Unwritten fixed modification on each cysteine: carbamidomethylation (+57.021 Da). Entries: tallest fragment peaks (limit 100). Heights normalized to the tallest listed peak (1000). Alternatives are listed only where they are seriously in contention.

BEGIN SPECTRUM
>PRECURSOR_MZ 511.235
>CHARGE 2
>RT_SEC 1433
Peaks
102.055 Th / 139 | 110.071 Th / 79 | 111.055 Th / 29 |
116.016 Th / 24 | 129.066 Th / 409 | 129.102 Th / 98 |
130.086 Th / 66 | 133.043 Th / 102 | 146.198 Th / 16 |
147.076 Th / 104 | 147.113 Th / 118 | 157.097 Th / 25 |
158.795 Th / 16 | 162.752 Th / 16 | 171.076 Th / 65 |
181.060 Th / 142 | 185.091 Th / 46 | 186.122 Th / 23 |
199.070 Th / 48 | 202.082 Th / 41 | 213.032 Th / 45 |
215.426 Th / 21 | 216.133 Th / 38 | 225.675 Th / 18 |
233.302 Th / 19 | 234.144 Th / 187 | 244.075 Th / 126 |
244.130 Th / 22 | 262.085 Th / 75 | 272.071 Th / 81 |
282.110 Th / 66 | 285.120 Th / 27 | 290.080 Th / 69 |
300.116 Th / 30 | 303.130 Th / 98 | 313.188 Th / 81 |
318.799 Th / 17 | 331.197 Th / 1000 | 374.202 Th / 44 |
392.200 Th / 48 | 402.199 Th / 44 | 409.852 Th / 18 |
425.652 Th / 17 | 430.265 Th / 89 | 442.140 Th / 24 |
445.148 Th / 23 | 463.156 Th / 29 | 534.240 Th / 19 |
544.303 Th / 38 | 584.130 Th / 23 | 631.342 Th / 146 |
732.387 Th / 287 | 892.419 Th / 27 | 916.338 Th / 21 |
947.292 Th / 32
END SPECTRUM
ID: [Acetyl]-SCTSNVPSK (99%)
Modifications: acetylation on the N-terminus
Calculated mass: 1020.4546 Da
Explained intensity: 64%
Cleavages seen: 8 of 8
Protein match: S-acyl fatty acid synthase thioesterase, medium chain (OLAH, Q9NV23)
Taxon: Homo sapiens
Observed mass: 1020.455 Da
Residues whose order the peaks leave open: none
Peak annotations: a1 = 102.06, y1-18 = 129.10, y1-17 = 130.09, immonium C(cam) = 133.04, y1 = 147.11, int PS-28 = 157.10, int PS = 185.09, int SN = 202.08, y2-18 = 216.13, y2 = 234.14, a2 = 262.09, b2-18 = 272.07, int TSN-18 = 285.12, b2 = 290.08, int TSN = 303.13, y3-18 = 313.19, y3 = 331.20, int TSNV = 402.20, y4 = 430.27, y5 = 544.30, y6 = 631.34, y7 = 732.39, y8 = 892.42

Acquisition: Source species: Homo sapiens. The protease used was trypsin. The spectra were recorded with HCD fragmentation.